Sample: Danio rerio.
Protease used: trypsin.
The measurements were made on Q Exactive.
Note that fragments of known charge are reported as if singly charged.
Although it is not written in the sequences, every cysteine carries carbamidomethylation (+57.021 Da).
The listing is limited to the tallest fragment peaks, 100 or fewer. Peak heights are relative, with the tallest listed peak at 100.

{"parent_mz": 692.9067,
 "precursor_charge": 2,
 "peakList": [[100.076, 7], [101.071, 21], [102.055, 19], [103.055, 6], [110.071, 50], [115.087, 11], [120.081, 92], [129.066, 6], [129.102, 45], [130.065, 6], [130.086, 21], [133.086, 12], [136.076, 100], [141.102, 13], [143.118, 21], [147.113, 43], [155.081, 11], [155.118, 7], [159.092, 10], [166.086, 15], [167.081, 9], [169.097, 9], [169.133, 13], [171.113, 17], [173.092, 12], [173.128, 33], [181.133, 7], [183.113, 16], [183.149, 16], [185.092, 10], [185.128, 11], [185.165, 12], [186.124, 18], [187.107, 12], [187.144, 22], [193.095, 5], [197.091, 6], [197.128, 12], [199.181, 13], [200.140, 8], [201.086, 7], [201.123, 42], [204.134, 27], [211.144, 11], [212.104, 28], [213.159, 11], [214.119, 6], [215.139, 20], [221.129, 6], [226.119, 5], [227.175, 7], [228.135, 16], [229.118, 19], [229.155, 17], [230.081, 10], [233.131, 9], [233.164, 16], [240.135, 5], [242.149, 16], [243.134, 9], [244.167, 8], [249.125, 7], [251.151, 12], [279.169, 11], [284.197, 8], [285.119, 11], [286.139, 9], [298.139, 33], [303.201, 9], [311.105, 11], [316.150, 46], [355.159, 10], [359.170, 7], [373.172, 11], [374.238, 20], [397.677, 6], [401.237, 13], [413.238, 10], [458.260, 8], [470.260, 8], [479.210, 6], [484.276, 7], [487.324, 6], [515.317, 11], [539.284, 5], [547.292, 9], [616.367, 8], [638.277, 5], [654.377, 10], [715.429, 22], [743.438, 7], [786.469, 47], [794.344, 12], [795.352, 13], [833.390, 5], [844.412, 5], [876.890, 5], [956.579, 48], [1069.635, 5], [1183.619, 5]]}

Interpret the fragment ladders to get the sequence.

The precursor m/z of 692.9067 at charge 2+ translates to a neutral mass of 1383.799 Da.

From the C-terminus, the y series, with water plus one proton (19.018) as its origin:
y1 147.113: +128.095 = K
y2 204.134: +57.021 = G
y3 303.201: +99.067 = V
y4 374.238: +71.037 = A
y5 487.324: +113.086 = L/I
y6 616.367: +129.043 = E
y7 715.429: +99.062 = V
y8 786.469: +71.040 = A
y10 956.579: +170.110 = a gap that may be A + V, or G + L/I (this step gives no order)
From the final y ion to the full peptide (MH+): 428.23 = unidentified residues

Reading the b ions from the N-terminus, with a proton (1.007) as the start:
b2 201.123: +200.116 = a gap that may be L/I + S, or T + V (this step gives no order)
b3 316.150: +115.027 = D

Across the two ladders, b 316.150 to the complement of y 956.579: 113.08 = L/I

Putting the steps together: {200.116}DL{170.110}AVELAVGK. This is not a full sequence. L = Leu or Ile.

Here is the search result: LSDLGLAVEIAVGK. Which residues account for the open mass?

200.116 Da is LS, whose residues add up to 200.116.
170.110 Da is GL, whose residues add up to 170.106.
Calculated mass 1383.797 Da; observed 1383.799 Da.

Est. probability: 99%
Annotated peaks: 147.113 is y1 +K, 204.134 is y2 +G, 303.201 is y3 +V, 374.238 is y4 +A, 487.324 is y5 +I, 616.367 is y6 +E, 715.429 is y7 +V, 786.469 is y8 +A, 956.579 is y10 +GL, 201.123 is b2 +LS, 316.150 is b3 +D, 129.102 is y1-H2O, 130.086 is y1-NH3, 186.124 is y2-H2O, 187.107 is y2-NH3, 183.113 is b2-H2O, 298.139 is b3-H2O, 173.128 is a2, 228.135 is int(AVG), 242.149 is int(GLA), 284.197 is int(LGL), 286.139 is int(DLG), 373.172 is int(SDLG), 413.238 is int(LAVE), 102.055 is imm. E